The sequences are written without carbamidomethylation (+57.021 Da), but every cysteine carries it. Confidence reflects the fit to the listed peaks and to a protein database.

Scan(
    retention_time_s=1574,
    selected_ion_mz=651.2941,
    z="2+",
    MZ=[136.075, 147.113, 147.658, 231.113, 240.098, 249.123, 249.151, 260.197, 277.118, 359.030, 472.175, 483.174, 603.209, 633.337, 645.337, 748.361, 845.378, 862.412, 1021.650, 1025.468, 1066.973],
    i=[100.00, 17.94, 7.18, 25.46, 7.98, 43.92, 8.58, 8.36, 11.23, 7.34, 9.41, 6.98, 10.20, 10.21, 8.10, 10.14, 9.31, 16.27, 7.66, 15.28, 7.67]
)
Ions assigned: 136.08 [Y immonium] | 249.12 [a2] | 147.11 [y1] | 862.41 [y7] | 1025.47 [y8] | 277.12 [b2] | 633.34 [y5] | 748.36 [y6] | 472.18 [internal-NDNQ] | 845.38 [y7-NH3] | 260.20 [y2]
Suggested sequence: EFYNDNQMIK (confidence 99%)
Mods: none | Elemental formula: C57H84N14O19S | Precursor mass error: -1.6 ppm | Intensity explained: 72% | Cleavages seen: 6 of 9 | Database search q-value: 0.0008 | Observed mass: 1300.574 Da

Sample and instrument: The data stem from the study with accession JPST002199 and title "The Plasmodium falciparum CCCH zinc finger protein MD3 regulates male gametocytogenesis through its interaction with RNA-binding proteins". The study asks how the CCCH zinc finger protein MD3 controls male gametocyte development in Plasmodium falciparum. Proximity labelling (BioID) of MD3 in gametocytes, followed by mass spectrometry of the biotinylated proteins, was used to map its interaction network. Sample conditions: organism: Plasmodium falciparum. The enzyme used for digestion was trypsin. Fragmentation mode: HCD.